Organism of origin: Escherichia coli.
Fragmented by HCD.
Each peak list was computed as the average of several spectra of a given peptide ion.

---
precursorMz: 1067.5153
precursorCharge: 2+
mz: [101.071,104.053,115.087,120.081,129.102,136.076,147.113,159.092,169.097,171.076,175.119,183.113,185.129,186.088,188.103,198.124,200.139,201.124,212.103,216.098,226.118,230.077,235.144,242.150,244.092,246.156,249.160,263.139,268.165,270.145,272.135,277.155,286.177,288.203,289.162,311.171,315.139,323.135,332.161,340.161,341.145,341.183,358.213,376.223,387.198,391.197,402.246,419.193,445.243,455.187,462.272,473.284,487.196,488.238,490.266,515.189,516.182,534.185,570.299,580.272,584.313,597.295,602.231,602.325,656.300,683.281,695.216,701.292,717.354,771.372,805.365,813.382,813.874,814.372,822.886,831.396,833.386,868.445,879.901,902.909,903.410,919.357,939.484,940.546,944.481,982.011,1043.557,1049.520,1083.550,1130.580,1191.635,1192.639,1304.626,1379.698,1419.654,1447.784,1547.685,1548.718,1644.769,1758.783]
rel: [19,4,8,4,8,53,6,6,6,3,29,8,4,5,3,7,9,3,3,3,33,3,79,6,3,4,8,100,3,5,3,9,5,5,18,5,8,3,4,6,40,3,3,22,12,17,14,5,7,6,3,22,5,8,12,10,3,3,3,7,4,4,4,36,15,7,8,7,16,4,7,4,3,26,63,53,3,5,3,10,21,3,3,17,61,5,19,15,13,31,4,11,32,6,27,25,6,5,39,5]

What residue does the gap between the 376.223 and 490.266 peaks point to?
The gap amounts to 114.043; the matching residue is asparagine (N) at residue mass 114.043.

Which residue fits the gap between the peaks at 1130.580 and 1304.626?
A difference of 174.046 is observed; it matches cysteine (C) with propionamide, residue mass 174.046.

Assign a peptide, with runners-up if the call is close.
VYLNPQDC(+71.04)SVINDEALNR (prob. 99%)

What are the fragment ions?
m/z 263.139: b2
m/z 235.144: a2
m/z 822.886: y14++
m/z 944.481: y8
m/z 136.076: Y immonium
m/z 831.396: y7
m/z 341.145: internal-PQD
m/z 1644.769: y14
m/z 602.325: y5
m/z 226.118: internal-PQ
m/z 1304.626: y11
m/z 1130.580: y10
m/z 175.119: y1
m/z 1419.654: y12
m/z 814.372: y7-NH3
m/z 376.223: b3
m/z 473.284: y4
m/z 101.071: Q immonium
m/z 1043.557: y9
m/z 289.162: y2
m/z 391.197: internal-YLN
m/z 717.354: y6
m/z 402.246: y3
m/z 490.266: b4
m/z 515.189: internal-PQDC(+71.04)
m/z 277.155: internal-YL
m/z 249.160: internal-YL-CO
m/z 701.292: internal-PQDC(+71.04)SV
m/z 198.124: internal-PQ-CO
m/z 340.161: internal-NPQ
m/z 455.187: internal-NPQD
m/z 185.129: internal-AL
m/z 584.313: y5-H2O
m/z 813.382: b7-NH3
m/z 602.231: internal-PQDC(+71.04)S
m/z 244.092: internal-QD
m/z 879.901: y15++
m/z 272.135: y2-NH3
m/z 230.077: internal-ND
m/z 358.213: b3-H2O
m/z 212.103: internal-NP
m/z 462.272: a4
m/z 813.874: y14-H2O++
m/z 216.098: internal-QD-CO

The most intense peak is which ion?
m/z 263.139 is assigned as b2, that is, the first 2 residues (VY), charge 1+.

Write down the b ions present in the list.
b2, b3 and b4.